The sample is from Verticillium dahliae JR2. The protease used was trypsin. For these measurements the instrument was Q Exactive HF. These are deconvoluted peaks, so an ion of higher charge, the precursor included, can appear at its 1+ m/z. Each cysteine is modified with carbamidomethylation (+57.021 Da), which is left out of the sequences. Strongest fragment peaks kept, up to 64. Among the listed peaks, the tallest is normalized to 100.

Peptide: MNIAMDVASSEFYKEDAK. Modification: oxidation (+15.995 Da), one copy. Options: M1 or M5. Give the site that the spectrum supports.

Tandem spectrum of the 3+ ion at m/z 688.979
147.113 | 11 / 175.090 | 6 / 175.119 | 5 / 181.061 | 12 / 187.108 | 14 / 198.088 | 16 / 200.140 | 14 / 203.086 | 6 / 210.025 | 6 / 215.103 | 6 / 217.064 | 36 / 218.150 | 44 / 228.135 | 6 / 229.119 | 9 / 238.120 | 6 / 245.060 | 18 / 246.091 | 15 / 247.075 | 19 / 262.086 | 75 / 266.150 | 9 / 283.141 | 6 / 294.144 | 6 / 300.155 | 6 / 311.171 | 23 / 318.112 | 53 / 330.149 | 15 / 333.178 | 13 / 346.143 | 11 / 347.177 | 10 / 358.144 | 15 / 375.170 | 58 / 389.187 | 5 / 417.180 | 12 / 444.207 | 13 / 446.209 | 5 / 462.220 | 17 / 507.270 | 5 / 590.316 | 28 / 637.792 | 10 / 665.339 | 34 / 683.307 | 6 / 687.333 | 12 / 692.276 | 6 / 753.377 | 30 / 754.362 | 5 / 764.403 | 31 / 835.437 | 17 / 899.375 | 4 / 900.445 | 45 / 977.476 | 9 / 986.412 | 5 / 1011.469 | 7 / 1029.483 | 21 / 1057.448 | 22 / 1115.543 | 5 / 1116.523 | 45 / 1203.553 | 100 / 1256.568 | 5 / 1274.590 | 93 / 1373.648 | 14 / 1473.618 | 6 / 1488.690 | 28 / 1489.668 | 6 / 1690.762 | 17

The site that agrees with b2 at 262.086, b3 at 375.170 and y15 at 1690.762 is M1 and not M5. The site is M1, and the peptide is written M[Oxidation]NIAMDVASSEFYKEDAK.

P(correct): 0.99
Labelled peaks:
y1 147.113
AM-CO internal 175.090
DV-CO internal 187.108
b2-CH4SO 198.088
y2-H2O 200.140
AM internal 203.086
DV internal 215.103
y2 218.150
NI internal 228.135
b2-NH3 245.060
MD internal 247.075
b2 262.086
b3-CH4SO 311.171
AMD internal 318.112
y3 333.178
MDV internal 346.143
a3 347.177
b3-NH3 358.144
b3 375.170
AMDV internal 417.180
y4-H2O 444.207
b4 446.209
y4 462.220
y5 590.316
y11++ 637.792
parent-NH3+++ 683.307
y12++ 687.333
b6 692.276
y6 753.377
y7 900.445
y8-H2O 1011.469
y8 1029.483
y9 1116.523
y10 1203.553
y11-H2O 1256.568
y11 1274.590
y12 1373.648
y13 1488.690
y15 1690.762